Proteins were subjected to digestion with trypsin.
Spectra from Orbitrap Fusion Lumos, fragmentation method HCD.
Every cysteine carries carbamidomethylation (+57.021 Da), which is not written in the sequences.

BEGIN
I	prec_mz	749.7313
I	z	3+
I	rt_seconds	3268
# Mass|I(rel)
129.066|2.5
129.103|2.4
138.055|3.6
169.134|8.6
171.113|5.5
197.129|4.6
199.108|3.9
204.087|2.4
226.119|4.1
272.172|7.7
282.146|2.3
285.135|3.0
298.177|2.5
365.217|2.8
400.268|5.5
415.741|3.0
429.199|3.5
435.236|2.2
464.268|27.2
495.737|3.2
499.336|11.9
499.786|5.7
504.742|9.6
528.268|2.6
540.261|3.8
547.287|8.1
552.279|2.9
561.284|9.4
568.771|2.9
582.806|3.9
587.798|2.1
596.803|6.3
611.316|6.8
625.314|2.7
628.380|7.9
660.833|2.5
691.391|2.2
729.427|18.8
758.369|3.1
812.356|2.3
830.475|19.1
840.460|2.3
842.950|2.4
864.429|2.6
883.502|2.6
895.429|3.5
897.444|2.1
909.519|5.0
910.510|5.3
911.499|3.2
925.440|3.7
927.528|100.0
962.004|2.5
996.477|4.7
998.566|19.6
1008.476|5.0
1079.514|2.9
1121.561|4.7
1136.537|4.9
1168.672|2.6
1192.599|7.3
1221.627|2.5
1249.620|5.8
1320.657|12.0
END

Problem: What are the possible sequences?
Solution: GAPVTHKGDESGLAPTTEVKPR
Match confidence: secure, 99%
Other candidates: -

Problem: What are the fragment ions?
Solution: [(129.07, "b2"), (169.13, "internal PV-CO"), (171.11, "internal GL"), (197.13, "internal PV"), (199.11, "internal PT"), (226.12, "b3"), (272.17, "y2"), (298.18, "internal PVT"), (365.22, "y6^2"), (400.27, "y3"), (415.74, "y7^2"), (429.20, "internal PTTE"), (435.24, "internal PVTH"), (464.27, "y8^2"), (499.34, "y4"), (499.79, "y9^2"), (528.27, "internal PTTEV"), (540.26, "b11^2"), (568.77, "b12^2"), (625.31, "b13^2"), (628.38, "y5"), (660.83, "b14^2"), (691.39, "b7"), (729.43, "y6"), (830.48, "y7"), (842.95, "y16^2"), (909.52, "y8-H2O"), (910.51, "y8-NH3"), (927.53, "y8"), (962.00, "y18^2"), (998.57, "y9"), (1079.51, "b11"), (1136.54, "b12"), (1168.67, "y11"), (1221.63, "a13"), (1249.62, "b13"), (1320.66, "b14")]

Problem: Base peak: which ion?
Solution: For m/z 927.528, the assignment is y8: the last 8 residues (PTTEVKPR), charge 1+.